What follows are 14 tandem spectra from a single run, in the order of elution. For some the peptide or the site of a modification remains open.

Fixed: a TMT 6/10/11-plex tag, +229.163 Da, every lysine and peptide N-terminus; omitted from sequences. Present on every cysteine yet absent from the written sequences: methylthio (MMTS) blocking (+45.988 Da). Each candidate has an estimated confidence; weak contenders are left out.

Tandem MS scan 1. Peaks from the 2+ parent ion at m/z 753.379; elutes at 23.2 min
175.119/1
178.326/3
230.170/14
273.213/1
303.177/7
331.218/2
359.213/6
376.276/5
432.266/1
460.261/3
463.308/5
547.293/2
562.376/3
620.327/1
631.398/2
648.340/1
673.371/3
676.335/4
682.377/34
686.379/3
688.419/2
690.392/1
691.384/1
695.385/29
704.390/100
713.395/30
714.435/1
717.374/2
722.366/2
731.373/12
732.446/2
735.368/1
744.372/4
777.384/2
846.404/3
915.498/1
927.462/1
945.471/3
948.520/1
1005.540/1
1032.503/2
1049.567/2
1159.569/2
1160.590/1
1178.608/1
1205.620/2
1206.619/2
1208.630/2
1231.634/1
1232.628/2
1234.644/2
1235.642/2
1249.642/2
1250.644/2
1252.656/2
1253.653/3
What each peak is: [(376.276, "y1 +K"), (463.308, "y2 +S"), (562.376, "y3 +V"), (359.213, "b1 +E"), (460.261, "b2 +T"), (547.293, "b3 +S"), (676.335, "b4 +E"), (777.384, "b5 +T"), (631.398, "y4-98"), (732.446, "y5-98"), (948.520, "y7-98"), (1049.567, "y8-98"), (846.404, "b6-98"), (945.471, "b7-98"), (1032.503, "b8-98"), (331.218, "a1"), (432.266, "a2"), (648.340, "a4"), (704.390, "parent-98(2+)"), (744.372, "parent-18(2+)"), (230.170, "whole tag")]
Proposed peptide: ETSETS[Phospho]VSK
Confidence: 98%
Lower-ranked matches: nothing close
Bond coverage: 8 of 8
Stretches of unproven order: none

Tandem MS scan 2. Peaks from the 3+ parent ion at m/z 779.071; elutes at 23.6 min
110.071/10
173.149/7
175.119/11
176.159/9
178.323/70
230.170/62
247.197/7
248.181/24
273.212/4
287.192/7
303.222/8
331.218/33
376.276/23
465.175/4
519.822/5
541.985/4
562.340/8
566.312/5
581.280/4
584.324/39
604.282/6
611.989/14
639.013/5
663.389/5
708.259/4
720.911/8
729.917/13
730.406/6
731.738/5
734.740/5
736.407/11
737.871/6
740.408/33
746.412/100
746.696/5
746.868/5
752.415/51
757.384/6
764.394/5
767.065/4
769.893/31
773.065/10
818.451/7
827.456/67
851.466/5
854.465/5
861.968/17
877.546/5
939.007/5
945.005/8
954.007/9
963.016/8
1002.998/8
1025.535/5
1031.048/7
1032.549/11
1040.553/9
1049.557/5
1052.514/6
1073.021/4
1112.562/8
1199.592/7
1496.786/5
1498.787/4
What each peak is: [(376.276, "y1 +K"), (562.340, "y3 +GE"), (663.389, "y4 +T"), (851.466, "y6 +ST"), (1025.535, "y8 +SS"), (1112.562, "y9 +S"), (1199.592, "y10 +S"), (827.456, "y12(2+) +PK"), (1002.998, "y15(2+) +PSS[Phospho]"), (331.218, "b1 +T"), (818.451, "y12-18(2+)"), (861.968, "y13-98(2+)"), (954.007, "y15-98(2+)"), (584.324, "b4-98"), (519.822, "b6-98(2+)"), (303.222, "a1"), (746.412, "parent-98(3+)"), (773.065, "parent-18(3+)"), (230.170, "whole tag")]
Proposed peptide: TPSS[Phospho]PKSSSSSTTGEK
Confidence: 98%
Lower-ranked matches: nothing close
Bond coverage: 9 of 15
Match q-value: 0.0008
Stretches of unproven order: P2-S4, P5-K6, S11-T12, G14-E15

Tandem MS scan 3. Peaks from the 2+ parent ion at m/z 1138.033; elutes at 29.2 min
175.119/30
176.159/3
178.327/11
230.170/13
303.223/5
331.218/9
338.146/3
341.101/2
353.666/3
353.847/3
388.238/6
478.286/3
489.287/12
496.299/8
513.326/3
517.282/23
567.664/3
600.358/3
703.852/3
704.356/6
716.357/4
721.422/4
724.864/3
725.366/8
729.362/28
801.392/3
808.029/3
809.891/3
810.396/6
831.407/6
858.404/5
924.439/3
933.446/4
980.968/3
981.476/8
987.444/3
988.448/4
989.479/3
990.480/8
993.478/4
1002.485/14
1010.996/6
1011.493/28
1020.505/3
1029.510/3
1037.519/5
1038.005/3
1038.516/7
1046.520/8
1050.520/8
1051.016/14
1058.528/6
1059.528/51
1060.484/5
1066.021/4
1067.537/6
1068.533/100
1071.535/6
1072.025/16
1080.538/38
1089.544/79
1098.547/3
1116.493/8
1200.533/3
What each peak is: [(175.119, "y1 +R"), (331.218, "b1 +T"), (388.238, "b2 +G"), (517.282, "b3 +E"), (729.362, "b5 +PD"), (858.404, "b6 +E"), (987.444, "b7 +E"), (1116.493, "b8 +E"), (513.326, "y4-98"), (600.358, "y5-98"), (724.864, "y12-98(2+)"), (303.223, "a1"), (489.287, "a3"), (230.170, "whole tag"), (988.448, "b7 isotope")]
Proposed peptide: TGEPDEEEGTFRSS[Phospho]IRR
Confidence: 65%
Lower-ranked matches: TGEPDEEEGTFRS[Phospho]SIRR (25%); TGEPDEEEGT[Phospho]FRSSIRR (5%)
The site of the modification is ambiguous.

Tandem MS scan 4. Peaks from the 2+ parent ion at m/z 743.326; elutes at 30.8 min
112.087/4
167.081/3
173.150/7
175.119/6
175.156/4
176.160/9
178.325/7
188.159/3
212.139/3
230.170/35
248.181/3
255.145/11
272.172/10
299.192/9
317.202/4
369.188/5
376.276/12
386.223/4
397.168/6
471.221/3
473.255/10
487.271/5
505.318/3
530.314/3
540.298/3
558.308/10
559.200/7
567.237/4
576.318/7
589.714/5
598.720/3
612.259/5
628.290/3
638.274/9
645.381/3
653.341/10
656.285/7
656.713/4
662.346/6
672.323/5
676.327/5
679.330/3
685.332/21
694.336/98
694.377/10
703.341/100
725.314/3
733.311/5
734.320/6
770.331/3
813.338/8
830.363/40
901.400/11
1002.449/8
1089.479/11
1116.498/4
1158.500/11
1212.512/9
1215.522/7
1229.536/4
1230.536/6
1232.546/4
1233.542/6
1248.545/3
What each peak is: [(175.119, "y1 +R"), (272.172, "y2 +P"), (733.311, "y6"), (830.363, "y7 +P"), (901.400, "y8 +A"), (1002.449, "y9 +T"), (1089.479, "y10 +S"), (397.168, "b1 +S[Phospho]"), (656.285, "b4 +STA"), (255.145, "y2-17"), (369.188, "y3-17"), (813.338, "y7-17"), (386.223, "b2-98"), (487.271, "b3-98"), (567.237, "b3-18"), (558.308, "b4-98"), (638.274, "b4-18"), (1116.498, "b9-98"), (628.290, "a4"), (694.336, "parent-98(2+)"), (734.320, "parent-18(2+)"), (559.200, "internal PPTCN"), (112.087, "immonium R-17"), (230.170, "whole tag")]
Proposed peptide: S[Phospho]STAPPTCNPR
Confidence: 98%
Lower-ranked matches: nothing close
Bond coverage: 7 of 10
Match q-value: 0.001
Stretches of unproven order: P6-N9

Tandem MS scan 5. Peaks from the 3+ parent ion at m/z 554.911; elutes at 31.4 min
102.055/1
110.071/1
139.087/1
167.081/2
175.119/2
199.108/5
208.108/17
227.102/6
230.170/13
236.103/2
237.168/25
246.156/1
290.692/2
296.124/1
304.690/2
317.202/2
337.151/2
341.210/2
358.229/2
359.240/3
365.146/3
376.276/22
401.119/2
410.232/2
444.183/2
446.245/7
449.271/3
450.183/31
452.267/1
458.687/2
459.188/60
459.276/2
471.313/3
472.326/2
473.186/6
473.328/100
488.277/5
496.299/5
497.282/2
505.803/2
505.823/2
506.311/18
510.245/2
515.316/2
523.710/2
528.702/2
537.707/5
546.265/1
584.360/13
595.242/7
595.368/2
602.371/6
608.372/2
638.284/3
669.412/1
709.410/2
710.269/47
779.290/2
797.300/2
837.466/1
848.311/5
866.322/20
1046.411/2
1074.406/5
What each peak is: [(376.276, "y1 +K"), (473.328, "y2 +P"), (237.168, "y2(2+)"), (602.371, "y3 +E"), (317.202, "b1 +S"), (446.245, "b2 +E"), (595.242, "b3 +C"), (710.269, "b4 +D"), (797.300, "b5 +S"), (584.360, "y3-18"), (341.210, "y4-18(2+)"), (779.290, "b5-18"), (866.322, "b6-98"), (199.108, "internal PE-28"), (227.102, "internal PE"), (102.055, "immonium E"), (230.170, "whole tag")]
Proposed peptide: SECDSS[Phospho]PEPK
Confidence: 98%
Lower-ranked matches: nothing close
Bond coverage: 8 of 9
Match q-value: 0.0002
Stretches of unproven order: S6-P7

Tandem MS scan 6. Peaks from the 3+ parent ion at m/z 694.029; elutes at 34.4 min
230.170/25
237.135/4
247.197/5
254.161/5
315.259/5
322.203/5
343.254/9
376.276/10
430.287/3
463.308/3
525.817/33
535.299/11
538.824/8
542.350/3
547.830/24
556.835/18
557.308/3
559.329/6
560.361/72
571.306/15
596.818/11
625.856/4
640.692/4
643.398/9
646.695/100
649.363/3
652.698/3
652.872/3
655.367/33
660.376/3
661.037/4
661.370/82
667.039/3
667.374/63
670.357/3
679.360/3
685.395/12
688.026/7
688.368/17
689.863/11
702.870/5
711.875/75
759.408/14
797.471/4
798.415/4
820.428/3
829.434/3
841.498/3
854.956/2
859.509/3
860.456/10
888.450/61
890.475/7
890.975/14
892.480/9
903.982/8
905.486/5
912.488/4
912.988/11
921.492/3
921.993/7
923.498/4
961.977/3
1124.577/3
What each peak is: [(376.276, "y1 +K"), (463.308, "y2 +S"), (560.361, "y3 +P"), (596.818, "y8(2+)"), (343.254, "b1 +L"), (430.287, "b2 +S"), (559.329, "b3 +E"), (688.368, "b4 +E"), (759.408, "b5 +A"), (888.450, "b6 +E"), (571.306, "b8(2+) +PR"), (670.357, "b10(2+) +PT"), (542.350, "y3-18"), (643.398, "y4-98"), (322.203, "y4-98(2+)"), (841.498, "y6-98"), (547.830, "y8-98(2+)"), (820.428, "y13-98(2+)"), (1124.577, "b8-17"), (711.875, "b11-98(2+)"), (315.259, "a1"), (660.376, "a4"), (860.456, "a6"), (661.370, "parent-98(3+)"), (688.026, "parent-18(3+)"), (254.161, "internal PR"), (230.170, "whole tag")]
Proposed peptide: LSEEAEPRPTT[Phospho]PSK
Confidence: 99%
Lower-ranked matches: nothing close
Bond coverage: 11 of 13
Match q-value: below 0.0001
Stretches of unproven order: P7-R8, P9-T10

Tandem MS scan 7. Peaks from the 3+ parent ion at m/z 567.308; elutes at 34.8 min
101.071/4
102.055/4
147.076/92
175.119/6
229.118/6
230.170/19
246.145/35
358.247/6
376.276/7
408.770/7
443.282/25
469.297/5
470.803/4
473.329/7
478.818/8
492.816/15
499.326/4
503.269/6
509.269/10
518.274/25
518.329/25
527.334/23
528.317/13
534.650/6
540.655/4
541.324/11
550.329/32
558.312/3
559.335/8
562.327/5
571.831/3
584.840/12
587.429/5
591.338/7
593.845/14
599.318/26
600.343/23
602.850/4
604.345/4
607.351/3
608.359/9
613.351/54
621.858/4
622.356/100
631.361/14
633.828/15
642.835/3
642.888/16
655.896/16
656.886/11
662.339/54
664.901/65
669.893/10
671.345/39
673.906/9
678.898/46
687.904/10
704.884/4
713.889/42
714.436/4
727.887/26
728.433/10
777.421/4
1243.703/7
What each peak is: [(147.076, "y1 +Q"), (246.145, "y2 +V"), (587.429, "b1 +K"), (358.247, "b2(2+) +Q"), (408.770, "b3(2+) +T"), (599.318, "b6(2+) +S[Phospho]VD"), (642.835, "b7(2+) +S"), (671.345, "b8(2+) +G"), (727.887, "b9(2+) +I"), (777.421, "b10(2+) +V"), (229.118, "y2-17"), (443.282, "b4-98(2+)"), (492.816, "b5-98(2+)"), (550.329, "b6-98(2+)"), (593.845, "b7-98(2+)"), (633.828, "b7-18(2+)"), (1243.703, "b8-98"), (622.356, "b8-98(2+)"), (662.339, "b8-18(2+)"), (678.898, "b9-98(2+)"), (728.433, "b10-98(2+)"), (534.650, "parent-98(3+)"), (101.071, "immonium Q"), (230.170, "whole tag")]
Proposed peptide: KQTS[Phospho]VDSGIVQ
Confidence: 95%
Lower-ranked matches: nothing close
Bond coverage: 8 of 10
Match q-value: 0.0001
Stretches of unproven order: S4-D6

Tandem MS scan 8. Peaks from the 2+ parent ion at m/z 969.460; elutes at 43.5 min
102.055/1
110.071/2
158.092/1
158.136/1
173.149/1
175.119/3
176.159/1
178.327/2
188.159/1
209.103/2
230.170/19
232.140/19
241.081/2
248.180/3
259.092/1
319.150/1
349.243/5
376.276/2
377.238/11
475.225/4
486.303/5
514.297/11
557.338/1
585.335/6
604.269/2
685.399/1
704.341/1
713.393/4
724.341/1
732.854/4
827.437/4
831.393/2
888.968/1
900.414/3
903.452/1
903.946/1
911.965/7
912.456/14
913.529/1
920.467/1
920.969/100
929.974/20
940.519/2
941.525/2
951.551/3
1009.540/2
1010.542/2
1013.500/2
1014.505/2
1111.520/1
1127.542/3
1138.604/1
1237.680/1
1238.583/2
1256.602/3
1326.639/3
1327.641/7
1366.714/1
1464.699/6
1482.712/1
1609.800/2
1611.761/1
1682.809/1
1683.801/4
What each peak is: [(175.119, "y1 +R"), (232.140, "y2 +G"), (475.225, "y4 +QD"), (604.269, "y5 +E"), (831.393, "y7 +QV"), (377.238, "b1 +F"), (514.297, "b2 +H"), (585.335, "b3 +A"), (713.393, "b4 +Q"), (827.437, "b5 +N"), (940.519, "b6 +L"), (158.092, "y1-17"), (900.414, "y8-98"), (1013.500, "y9-98"), (1127.542, "y10-98"), (1326.639, "y12-98"), (1009.540, "b7-98"), (349.243, "a1"), (486.303, "a2"), (557.338, "a3"), (685.399, "a4"), (920.467, "parent-98(2+)"), (102.055, "immonium E"), (110.071, "immonium H"), (230.170, "whole tag"), (941.525, "b6 isotope")]
Proposed peptide: FHAQNLS[Phospho]QVEQDGR
Confidence: 99%
Lower-ranked matches: nothing close
Bond coverage: 11 of 13
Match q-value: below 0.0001
Stretches of unproven order: Q8-V9, Q11-D12

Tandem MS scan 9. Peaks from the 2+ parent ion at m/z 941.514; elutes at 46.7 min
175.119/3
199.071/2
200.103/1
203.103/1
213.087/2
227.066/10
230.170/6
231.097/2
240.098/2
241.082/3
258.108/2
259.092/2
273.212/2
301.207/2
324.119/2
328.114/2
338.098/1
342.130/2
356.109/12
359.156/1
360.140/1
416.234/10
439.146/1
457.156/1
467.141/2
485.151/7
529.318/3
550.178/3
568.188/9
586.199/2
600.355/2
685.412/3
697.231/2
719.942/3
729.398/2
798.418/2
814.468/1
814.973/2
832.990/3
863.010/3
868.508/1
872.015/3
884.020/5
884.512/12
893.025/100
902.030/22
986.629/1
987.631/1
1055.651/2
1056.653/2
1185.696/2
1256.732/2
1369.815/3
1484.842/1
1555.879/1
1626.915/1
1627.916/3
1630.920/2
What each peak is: [(175.119, "y1 +R"), (986.629, "y6"), (301.207, "b1 +A"), (416.234, "b2 +D"), (529.318, "b3 +I"), (600.355, "b4 +A"), (729.398, "b5 +E"), (1055.651, "y7-98"), (798.418, "b6-98"), (273.212, "a1"), (230.170, "whole tag"), (987.631, "y6 isotope")]
Proposed peptide: ADIAES[Phospho]QVNKLR
Confidence: 90%
Lower-ranked matches: nothing close
Bond coverage: 7 of 11
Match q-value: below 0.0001
Stretches of unproven order: Q7-L11

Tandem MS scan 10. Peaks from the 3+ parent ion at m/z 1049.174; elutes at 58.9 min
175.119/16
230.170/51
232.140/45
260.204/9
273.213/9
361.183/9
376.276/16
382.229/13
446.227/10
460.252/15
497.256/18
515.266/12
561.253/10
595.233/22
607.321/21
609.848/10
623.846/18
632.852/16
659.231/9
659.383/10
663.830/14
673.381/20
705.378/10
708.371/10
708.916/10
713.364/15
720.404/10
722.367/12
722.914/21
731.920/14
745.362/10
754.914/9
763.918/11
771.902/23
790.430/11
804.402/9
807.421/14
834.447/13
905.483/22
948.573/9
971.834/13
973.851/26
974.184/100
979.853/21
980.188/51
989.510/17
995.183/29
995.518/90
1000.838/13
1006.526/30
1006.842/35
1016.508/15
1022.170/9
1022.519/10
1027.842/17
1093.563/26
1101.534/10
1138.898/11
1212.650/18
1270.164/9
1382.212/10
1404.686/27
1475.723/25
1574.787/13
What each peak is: [(175.119, "y1 +R"), (232.140, "y2 +G"), (361.183, "y3 +E"), (460.252, "y4 +V"), (607.321, "y5 +F"), (720.404, "y6 +L"), (834.447, "y7 +N"), (905.483, "y8 +A"), (1006.526, "y9 +T"), (1093.563, "y10 +S"), (659.231, "b3 +M[Oxidation]S[Phospho]D"), (989.510, "y9-17"), (1404.686, "y14-64"), (1475.723, "y15-64"), (1574.787, "y16-64"), (446.227, "b2-98"), (561.253, "b3-98"), (595.233, "b3-64"), (705.378, "b9-98(2+)"), (745.362, "b9-18(2+)"), (754.914, "b10-98(2+)"), (790.430, "b11-98(2+)"), (1016.508, "parent-98(3+)"), (1027.842, "parent-64(3+)"), (230.170, "whole tag")]
Proposed peptide: M[Oxidation]S[Phospho]DAGKYTVVAGGNM[Oxidation]STANLFVEGR
Confidence: 98%
Lower-ranked matches: nothing close
Bond coverage: 11 of 24
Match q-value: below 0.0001
Stretches of unproven order: M1-D3, A4-M15

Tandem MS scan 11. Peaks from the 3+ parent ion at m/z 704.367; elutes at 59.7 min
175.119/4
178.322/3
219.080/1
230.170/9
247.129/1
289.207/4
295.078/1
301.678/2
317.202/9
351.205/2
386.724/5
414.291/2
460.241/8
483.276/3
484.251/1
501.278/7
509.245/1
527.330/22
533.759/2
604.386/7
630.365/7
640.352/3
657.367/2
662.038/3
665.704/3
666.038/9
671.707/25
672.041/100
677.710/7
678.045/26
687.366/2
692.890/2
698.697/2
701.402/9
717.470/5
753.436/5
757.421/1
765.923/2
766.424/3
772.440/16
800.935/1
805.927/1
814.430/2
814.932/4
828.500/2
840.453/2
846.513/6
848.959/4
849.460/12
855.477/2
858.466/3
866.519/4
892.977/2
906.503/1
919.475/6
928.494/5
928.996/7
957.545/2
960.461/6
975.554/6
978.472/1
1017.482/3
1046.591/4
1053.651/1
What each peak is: [(175.119, "y1 +R"), (501.278, "y4 +PQT"), (1053.651, "y9"), (527.330, "y9(2+)"), (765.923, "y14(2+)"), (317.202, "b1 +S"), (484.251, "y4-17"), (640.352, "y5-17"), (753.436, "y6-17"), (866.519, "y7-17"), (848.959, "y16-98(2+)"), (483.276, "b3-98"), (687.366, "b5-98"), (960.461, "b8-98"), (1017.482, "b9-98"), (289.207, "a1"), (671.707, "parent-98(3+)"), (698.697, "parent-17(3+)"), (230.170, "whole tag"), (766.424, "y14(2+) isotope")]
Proposed peptide: SPS[Phospho]FGTGDGLLLRPQTR
Confidence: 95%
Lower-ranked matches: nothing close
Bond coverage: 5 of 16
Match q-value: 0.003
Stretches of unproven order: P2-S3, F4-D8, G9-R13, P14-T16

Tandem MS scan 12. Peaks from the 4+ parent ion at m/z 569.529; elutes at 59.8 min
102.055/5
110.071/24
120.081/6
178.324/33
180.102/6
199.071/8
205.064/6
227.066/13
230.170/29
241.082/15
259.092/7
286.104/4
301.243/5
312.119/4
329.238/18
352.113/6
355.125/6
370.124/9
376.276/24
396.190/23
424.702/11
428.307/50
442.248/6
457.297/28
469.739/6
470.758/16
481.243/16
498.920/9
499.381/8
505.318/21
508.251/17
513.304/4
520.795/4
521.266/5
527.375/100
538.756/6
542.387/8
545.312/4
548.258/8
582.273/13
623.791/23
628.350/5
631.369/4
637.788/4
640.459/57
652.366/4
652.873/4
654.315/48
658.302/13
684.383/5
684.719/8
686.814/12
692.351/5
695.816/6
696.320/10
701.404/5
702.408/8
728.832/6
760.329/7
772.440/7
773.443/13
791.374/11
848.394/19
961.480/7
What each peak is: [(376.276, "y1 +K"), (505.318, "y2 +E"), (654.315, "y3 +C"), (791.374, "y4 +H"), (396.190, "y4(2+)"), (848.394, "y5 +G"), (424.702, "y5(2+)"), (961.480, "y6 +L"), (481.243, "y6(2+)"), (538.756, "y7(2+) +D"), (582.273, "y8(2+) +S"), (329.238, "b1 +V"), (428.307, "b2 +V"), (527.375, "b3 +V"), (640.459, "b4 +L"), (623.791, "y9-98(2+)"), (695.816, "y11-98(2+)"), (301.243, "a1"), (499.381, "a3"), (205.064, "internal M[Oxidation]G"), (102.055, "immonium E"), (110.071, "immonium H"), (230.170, "whole tag"), (696.320, "y11-98(2+) isotope")]
Proposed peptide: VVVLM[Oxidation]GST[Phospho]SDLGHCEK
Confidence: 65%
Lower-ranked matches: VVVLM[Oxidation]GS[Phospho]TSDLGHCEK (25%); VVVLM[Oxidation]GSTS[Phospho]DLGHCEK (10%)
The site of the modification is ambiguous.

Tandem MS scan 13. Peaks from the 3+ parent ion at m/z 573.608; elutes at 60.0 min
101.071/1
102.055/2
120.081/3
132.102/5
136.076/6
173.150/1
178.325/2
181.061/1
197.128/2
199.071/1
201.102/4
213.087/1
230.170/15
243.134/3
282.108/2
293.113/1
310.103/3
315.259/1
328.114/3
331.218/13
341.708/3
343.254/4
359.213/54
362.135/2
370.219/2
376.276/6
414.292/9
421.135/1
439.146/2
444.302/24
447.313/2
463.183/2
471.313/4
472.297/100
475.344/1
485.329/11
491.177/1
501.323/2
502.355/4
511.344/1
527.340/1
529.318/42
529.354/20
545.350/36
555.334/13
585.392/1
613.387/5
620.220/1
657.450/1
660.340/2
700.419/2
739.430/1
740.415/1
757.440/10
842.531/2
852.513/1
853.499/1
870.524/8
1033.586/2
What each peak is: [(132.102, "y1 +L"), (343.254, "b1 +L"), (414.292, "b2 +A"), (485.329, "b3 +A"), (613.387, "b4 +Q"), (700.419, "b5 +S"), (757.440, "b6 +G"), (870.524, "b7 +L"), (1033.586, "b8 +Y"), (243.134, "y2-18"), (739.430, "b6-18"), (740.415, "b6-17"), (852.513, "b7-18"), (853.499, "b7-17"), (315.259, "a1"), (585.392, "a4"), (842.531, "a7"), (101.071, "immonium Q"), (102.055, "immonium E"), (136.076, "immonium Y"), (230.170, "whole tag")]
Proposed peptide: LAAQSGLYES[Phospho]EEL
Confidence: 95%
Lower-ranked matches: nothing close
Bond coverage: 9 of 12
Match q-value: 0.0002
Stretches of unproven order: E9-E12

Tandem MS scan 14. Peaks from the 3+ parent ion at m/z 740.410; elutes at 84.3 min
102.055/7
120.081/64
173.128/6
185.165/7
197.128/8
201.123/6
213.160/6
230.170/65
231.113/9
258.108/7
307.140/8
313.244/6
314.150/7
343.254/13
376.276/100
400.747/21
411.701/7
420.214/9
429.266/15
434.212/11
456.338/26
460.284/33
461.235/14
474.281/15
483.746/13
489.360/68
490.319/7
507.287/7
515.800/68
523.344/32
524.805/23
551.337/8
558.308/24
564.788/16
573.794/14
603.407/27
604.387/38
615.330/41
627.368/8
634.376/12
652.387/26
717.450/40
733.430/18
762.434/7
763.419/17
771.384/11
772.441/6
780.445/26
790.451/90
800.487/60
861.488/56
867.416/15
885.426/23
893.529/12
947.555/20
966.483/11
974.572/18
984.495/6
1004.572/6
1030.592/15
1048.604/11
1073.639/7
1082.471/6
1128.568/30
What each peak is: [(376.276, "y1 +K"), (489.360, "y2 +L"), (604.387, "y3 +D"), (733.430, "y4 +E"), (790.451, "y5 +G"), (861.488, "y6 +A"), (974.572, "y7 +L"), (1073.639, "y8 +V"), (343.254, "b1 +L"), (456.338, "b2 +L"), (603.407, "b3 +F"), (717.450, "b4 +N"), (772.441, "y5-18"), (800.487, "b5-98"), (947.555, "b6-98"), (1048.604, "b7-98"), (1128.568, "b7-18"), (173.128, "internal TV-28"), (185.165, "internal VL-28"), (201.123, "internal TV"), (213.160, "internal VL"), (258.108, "internal AGE"), (102.055, "immonium E"), (120.081, "immonium F"), (230.170, "whole tag")]
Proposed peptide: LLFNT[Phospho]FTVLAGEDLK
Confidence: 99%
Lower-ranked matches: nothing close
Bond coverage: 12 of 14
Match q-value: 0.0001
Stretches of unproven order: T5-T7

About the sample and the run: Source species: Mus musculus. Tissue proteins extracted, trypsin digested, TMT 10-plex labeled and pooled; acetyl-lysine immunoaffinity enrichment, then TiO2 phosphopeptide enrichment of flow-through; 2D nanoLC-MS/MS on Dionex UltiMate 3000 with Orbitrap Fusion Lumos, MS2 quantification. Conditions of this sample: strain: C57BL/6J; material: quadriceps muscle; extract: TiO2 phosphopeptide enrichment (acetyl-lysine flow-through); sex: male; mixed groups: young, aged, aged + Corylin, pooled reference. The sample was digested using trypsin. These spectra were measured on Orbitrap Fusion Lumos.